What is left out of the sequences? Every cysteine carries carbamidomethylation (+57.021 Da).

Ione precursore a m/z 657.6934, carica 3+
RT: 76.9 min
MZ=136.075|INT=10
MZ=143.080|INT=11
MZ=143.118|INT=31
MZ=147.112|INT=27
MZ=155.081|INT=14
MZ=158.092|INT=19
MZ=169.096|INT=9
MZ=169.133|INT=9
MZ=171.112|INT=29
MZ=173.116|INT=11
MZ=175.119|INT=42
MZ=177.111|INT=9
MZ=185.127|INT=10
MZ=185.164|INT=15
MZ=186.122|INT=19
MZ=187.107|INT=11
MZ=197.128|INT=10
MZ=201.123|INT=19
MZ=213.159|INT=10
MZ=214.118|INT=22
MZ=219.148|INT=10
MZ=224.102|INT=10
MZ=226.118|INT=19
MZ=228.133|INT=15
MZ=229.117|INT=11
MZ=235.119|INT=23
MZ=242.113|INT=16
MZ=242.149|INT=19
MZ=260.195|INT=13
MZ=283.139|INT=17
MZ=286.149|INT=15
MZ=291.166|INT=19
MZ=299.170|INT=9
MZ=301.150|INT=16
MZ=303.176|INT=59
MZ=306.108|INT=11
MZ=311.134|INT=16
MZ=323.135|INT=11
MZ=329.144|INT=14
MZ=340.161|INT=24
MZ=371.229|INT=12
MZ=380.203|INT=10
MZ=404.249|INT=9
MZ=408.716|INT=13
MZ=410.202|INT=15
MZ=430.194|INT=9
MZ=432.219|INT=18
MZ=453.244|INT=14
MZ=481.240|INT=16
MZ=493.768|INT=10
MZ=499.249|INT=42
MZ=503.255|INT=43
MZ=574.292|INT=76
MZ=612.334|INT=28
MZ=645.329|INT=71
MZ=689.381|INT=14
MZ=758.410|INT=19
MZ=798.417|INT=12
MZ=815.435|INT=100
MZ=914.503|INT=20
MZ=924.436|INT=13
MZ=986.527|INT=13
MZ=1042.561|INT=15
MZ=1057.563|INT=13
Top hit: unidentified
Neutral mass: 1970.058 Da

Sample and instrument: Proteins were proteolysed with trypsin. The fragmentation method was HCD.